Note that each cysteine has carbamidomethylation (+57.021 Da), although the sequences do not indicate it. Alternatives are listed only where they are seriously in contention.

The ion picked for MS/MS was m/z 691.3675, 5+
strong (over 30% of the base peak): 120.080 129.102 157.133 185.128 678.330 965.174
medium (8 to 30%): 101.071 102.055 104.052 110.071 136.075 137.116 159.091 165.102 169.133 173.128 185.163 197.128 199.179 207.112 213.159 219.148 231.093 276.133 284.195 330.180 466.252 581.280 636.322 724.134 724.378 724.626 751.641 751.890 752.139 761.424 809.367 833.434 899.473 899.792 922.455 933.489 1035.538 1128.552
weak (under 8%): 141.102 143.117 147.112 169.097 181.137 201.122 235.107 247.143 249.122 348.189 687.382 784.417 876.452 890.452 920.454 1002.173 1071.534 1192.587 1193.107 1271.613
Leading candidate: ALVFQPVAELKDQTDFEHRIPKEQ(deam)WWLK (0.65) / ALVFQPVAELKDQTDFEHRIPKEQWWLK selected as M+1 (0.20)
Observed mass: 3451.801 Da
Assigned peaks, assuming the first: 101.071 [Q immonium], 102.055 [E immonium], 110.071 [H immonium], 120.080 [F immonium], 129.102 [y1-H2O], 147.112 [y1], 157.133 [a2], 159.091 [W immonium], 185.128 [b2], 284.195 [b3], 761.424 [y11^2+], 833.434 [y19^3+], 876.452 [y20^3+], 890.452 [y6], 899.473 [y13^2+], 1071.534 [y16^2+], 1193.107 [y18^2+]

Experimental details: Derived from Homo sapiens. Conditions of this sample: material: cell lysate; method: SILAC, Q Exactive; silac pair: MCF-10A vs MCF-7. Proteins were proteolysed with trypsin. Fragmentation: HCD.